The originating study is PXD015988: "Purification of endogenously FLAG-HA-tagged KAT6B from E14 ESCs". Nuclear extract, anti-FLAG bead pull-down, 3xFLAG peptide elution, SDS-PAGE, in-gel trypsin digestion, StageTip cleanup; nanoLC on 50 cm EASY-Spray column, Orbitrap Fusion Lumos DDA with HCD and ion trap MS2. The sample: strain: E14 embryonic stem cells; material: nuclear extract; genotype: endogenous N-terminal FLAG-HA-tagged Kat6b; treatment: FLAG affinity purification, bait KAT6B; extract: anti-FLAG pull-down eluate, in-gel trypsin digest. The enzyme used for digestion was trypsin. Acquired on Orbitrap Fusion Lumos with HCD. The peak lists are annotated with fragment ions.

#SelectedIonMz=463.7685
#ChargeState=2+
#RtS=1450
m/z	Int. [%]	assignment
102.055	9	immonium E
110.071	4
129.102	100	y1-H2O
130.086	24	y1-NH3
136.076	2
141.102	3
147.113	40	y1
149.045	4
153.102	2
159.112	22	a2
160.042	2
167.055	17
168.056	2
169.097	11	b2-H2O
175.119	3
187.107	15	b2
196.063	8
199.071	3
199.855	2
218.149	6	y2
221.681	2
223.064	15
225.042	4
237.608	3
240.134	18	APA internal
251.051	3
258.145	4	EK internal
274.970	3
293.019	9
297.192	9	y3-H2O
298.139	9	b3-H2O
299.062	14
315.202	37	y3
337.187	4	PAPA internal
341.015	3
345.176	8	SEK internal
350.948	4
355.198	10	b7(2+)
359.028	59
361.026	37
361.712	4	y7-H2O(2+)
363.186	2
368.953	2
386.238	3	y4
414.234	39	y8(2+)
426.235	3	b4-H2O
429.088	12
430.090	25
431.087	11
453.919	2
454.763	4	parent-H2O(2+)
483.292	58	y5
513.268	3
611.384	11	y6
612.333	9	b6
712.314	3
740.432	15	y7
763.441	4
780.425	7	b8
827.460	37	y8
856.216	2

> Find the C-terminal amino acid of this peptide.
K (lysine).

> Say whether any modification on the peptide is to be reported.
No modifications to list.

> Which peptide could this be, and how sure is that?
VSEKPAPAK, 0.99

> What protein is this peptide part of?
DNA topoisomerase 2-alpha (Top2a, Q01320), residues 1447 to 1455.

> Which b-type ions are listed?
b2, b6, b7 and b8.